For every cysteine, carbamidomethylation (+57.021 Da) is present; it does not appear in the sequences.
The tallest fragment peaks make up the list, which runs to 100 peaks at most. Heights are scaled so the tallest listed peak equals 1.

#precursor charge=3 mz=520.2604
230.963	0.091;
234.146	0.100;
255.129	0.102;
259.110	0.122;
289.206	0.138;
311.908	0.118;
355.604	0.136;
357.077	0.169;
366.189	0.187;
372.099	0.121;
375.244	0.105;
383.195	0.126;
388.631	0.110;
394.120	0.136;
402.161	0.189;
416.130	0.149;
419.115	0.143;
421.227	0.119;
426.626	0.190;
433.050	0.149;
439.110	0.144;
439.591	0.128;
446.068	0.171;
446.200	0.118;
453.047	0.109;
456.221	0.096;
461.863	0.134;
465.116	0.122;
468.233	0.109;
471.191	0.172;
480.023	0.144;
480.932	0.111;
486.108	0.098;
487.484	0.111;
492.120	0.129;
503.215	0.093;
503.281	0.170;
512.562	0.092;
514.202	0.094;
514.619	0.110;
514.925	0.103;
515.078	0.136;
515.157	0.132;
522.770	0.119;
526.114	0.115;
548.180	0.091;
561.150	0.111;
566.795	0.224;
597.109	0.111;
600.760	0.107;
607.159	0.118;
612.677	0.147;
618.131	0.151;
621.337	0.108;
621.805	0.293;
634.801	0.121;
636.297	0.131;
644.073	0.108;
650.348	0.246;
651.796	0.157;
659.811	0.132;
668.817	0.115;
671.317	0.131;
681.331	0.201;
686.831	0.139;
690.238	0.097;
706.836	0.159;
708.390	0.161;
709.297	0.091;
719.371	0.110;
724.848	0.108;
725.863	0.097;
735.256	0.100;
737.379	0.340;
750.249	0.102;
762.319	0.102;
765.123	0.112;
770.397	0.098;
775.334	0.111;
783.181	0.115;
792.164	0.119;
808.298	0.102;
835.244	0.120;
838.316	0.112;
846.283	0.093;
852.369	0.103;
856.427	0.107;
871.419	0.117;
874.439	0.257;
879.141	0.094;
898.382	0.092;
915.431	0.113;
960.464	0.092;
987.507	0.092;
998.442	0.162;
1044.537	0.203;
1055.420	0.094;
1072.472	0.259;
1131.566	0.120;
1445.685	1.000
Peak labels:
  503.281 y4
  650.348 y5 +F
  737.379 y6 +S
  874.439 y7 +H
  987.507 y8 +L
  1044.537 y9 +G
  522.770 y9++
  1131.566 y10 +S
  1445.685 y13 +GQE
  706.836 b13++
  719.371 y6-H2O
  856.427 y7-H2O
  621.805 y11-H2O++
  402.161 GQES internal
Hits:
#1 LGQESGLHSFEQVK [90%]
Chemical formula: C68H107N19O23
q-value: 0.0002
Precursor neutral mass: 1557.759 Da
Residues the ladder does not order: G2-E4, E11-V13

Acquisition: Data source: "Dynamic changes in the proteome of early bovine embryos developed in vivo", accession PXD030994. This one is from Bos taurus. The study follows proteome changes across preimplantation development of bovine embryos produced in vivo in superovulated, inseminated donor cows. Pools of embryos at successive stages (8-12 cell, morula, compact morula, blastocyst in these runs) were compared by label-free spectral counting, with pairwise comparisons between consecutive stages. Recorded for this sample: strain: Holstein (donor dams); material: pooled embryos; setting: developed in vivo; time: 8-12 cell stage. Protease for the digest: trypsin. Acquisition was done on timsTOF Pro.